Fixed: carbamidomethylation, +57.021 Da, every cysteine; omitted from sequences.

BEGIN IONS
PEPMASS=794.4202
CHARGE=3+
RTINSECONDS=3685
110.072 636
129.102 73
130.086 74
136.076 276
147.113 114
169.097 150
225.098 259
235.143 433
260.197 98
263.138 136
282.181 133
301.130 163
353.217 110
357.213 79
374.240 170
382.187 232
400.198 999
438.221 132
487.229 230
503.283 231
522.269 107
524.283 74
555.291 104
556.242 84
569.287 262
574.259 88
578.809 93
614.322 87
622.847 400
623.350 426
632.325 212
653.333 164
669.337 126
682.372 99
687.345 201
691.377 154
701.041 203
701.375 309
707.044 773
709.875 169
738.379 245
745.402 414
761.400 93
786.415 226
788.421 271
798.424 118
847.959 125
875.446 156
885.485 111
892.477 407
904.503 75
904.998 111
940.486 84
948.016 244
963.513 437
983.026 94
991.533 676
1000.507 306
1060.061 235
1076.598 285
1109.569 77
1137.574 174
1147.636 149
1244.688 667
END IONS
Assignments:
m/z 147.113: y1+ +K
m/z 260.197: y2+ +L
m/z 374.240: y3+ +N
m/z 503.283: y4+ +E
m/z 632.325: y5+ +E
m/z 745.402: y6+ +L
m/z 892.477: y7+ +F
m/z 963.513: y8+ +A
m/z 1076.598: y9+ +L
m/z 1147.636: y10+ +A
m/z 1244.688: y11+ +P
m/z 622.847: y11++
m/z 691.377: y12++ +H
m/z 798.424: y14++ +VD
m/z 847.959: y15++ +V
m/z 904.503: y16++ +L
m/z 948.016: y17++ +S
m/z 991.533: y18++ +S
m/z 1060.061: y19++ +H
m/z 707.044: y19+++
m/z 761.400: y20+++ +Y
m/z 263.138: b2+ +VY
m/z 400.198: b3+ +H
m/z 487.229: b4+ +S
m/z 574.259: b5+ +S
m/z 687.345: b6+ +L
m/z 786.415: b7+ +V
m/z 885.485: b8+ +V
m/z 1000.507: b9+ +D
m/z 1137.574: b10+ +H
m/z 569.287: b10++
m/z 653.333: b12++ +PA
m/z 709.875: b13++ +L
m/z 129.102: y1-H2O+
m/z 130.086: y1-NH3+
m/z 357.213: y3-NH3+
m/z 875.446: y7-NH3+
m/z 682.372: y12-H2O++
m/z 983.026: y18-NH3++
m/z 382.187: b3-H2O+
m/z 669.337: b6-H2O+
m/z 1109.569: b20-NH3++
m/z 235.143: a2+
m/z 788.421: precursor-H2O+++
m/z 169.097: int. PA
m/z 225.098: int. HS
m/z 282.181: int. PAL
m/z 301.130: int. YH
m/z 353.217: int. PALA
m/z 110.072: imm H
m/z 136.076: imm Y
m/z 623.350: y11++ isotope
m/z 904.998: y16++ isotope
Top candidate: VYHSSLVVDHPALAFLEENLK (confident, 99%)
PTMs: none
Calculated mass: 2380.2427 Da
Error: -1.6 ppm
Share of listed intensity explained: 90%
Cleavages seen: 20 of 20
Organism: Homo sapiens

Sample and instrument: Sample from Homo sapiens. Cleaved with trypsin. Fragmentation: HCD.